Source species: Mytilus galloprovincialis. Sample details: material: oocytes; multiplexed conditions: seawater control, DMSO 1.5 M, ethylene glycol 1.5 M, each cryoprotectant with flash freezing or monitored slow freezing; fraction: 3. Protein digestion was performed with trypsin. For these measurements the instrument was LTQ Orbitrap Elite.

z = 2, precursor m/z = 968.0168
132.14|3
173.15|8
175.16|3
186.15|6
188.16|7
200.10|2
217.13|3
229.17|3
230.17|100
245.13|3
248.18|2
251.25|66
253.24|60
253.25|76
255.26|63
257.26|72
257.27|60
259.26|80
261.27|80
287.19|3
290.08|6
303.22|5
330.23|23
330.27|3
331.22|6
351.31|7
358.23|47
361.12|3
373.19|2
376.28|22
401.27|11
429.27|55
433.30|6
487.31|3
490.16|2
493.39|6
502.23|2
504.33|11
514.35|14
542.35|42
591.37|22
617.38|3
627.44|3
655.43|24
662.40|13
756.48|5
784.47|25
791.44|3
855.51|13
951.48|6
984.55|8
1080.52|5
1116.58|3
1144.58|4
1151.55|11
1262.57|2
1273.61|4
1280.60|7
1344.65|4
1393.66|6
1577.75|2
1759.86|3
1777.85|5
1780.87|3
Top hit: (tmt)-QALLEAEC(cam)EASQK(tmt)
Conf.: firm
Modified residues: a TMT 6/10/11-plex tag on the N-terminus, carbamidomethylation on C8 and a TMT 6/10/11-plex tag on K13
Formula: C76[13C]8H141N19[15N]2O28S
Monoisotopic mass: 1934.0185 Da
Precursor mass error: +0.3 ppm
Explained intensity: 41%
Cleavages seen: 12 of 12
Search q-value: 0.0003
Source protein: Endoplasmic reticulum transmembrane protein (MGAL_10B048611, A0A8B6F1A7)
Protein positions: 127-139
Organism: Mytilus galloprovincialis
Stretches of unproven order: none
Peak assignments:
| m/z | ion |
|---|---|
| 230.17 | intact tag |
| 429.27 | b2 |
| 358.23 | b1 |
| 542.35 | b3 |
| 784.47 | b5 |
| 655.43 | b4 |
| 330.23 | a1 |
| 376.28 | y1 |
| 591.37 | y3 |
| 514.35 | a3 |
| 662.40 | y4 |
| 855.51 | b6 |
| 1151.55 | y8 |
| 401.27 | a2 |
| 504.33 | y2 |
| 984.55 | b7 |
| 1280.60 | y9 |
| 951.48 | y6 |
| 1080.52 | y7 |
| 756.48 | a5 |
| 1144.58 | b8 |
| 361.12 | int(AEC(cam)) |
| 791.44 | y5 |
| 627.44 | a4 |
| 487.31 | y2-NH3 |
| 490.16 | int(EAEC(cam)) |